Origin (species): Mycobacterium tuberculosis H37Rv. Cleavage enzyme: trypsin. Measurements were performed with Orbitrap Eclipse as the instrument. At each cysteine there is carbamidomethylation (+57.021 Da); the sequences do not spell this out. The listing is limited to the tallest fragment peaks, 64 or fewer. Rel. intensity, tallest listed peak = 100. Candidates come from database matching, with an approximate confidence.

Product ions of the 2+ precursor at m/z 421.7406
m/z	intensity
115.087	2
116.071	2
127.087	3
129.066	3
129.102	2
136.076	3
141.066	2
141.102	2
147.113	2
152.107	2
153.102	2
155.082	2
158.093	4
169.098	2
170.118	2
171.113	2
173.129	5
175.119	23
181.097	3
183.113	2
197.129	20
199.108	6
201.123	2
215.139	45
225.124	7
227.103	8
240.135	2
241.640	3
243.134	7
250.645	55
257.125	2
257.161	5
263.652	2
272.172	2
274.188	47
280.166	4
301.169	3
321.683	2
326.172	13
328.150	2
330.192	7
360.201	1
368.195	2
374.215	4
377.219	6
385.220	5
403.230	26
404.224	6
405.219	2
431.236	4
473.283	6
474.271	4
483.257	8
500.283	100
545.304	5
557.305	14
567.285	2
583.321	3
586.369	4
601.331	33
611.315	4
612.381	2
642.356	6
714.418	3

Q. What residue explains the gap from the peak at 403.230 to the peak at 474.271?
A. Between the peaks lies a gap of 71.041, matching alanine (A), for which the residue mass is 71.037.

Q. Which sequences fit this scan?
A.
1) TVPAALDR, 99%

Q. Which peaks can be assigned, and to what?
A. 158.093 (y1-NH3), 173.129 (a2), 175.119 (y1), 183.113 (b2-H2O), 201.123 (b2), 280.166 (b3-H2O), 321.683 (y6^2), 385.220 (y3-H2O), 403.230 (y3), 474.271 (y4), 545.304 (y5), 642.356 (y6)

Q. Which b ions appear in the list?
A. b2.

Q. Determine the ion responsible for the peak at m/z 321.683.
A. You are looking at y6^2 at m/z 321.683, which corresponds to the last 6 residues (PAALDR), charge 2+.

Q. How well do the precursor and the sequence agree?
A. Using the theoretical m/z of 421.7402, one obtains an error of +1.0 ppm.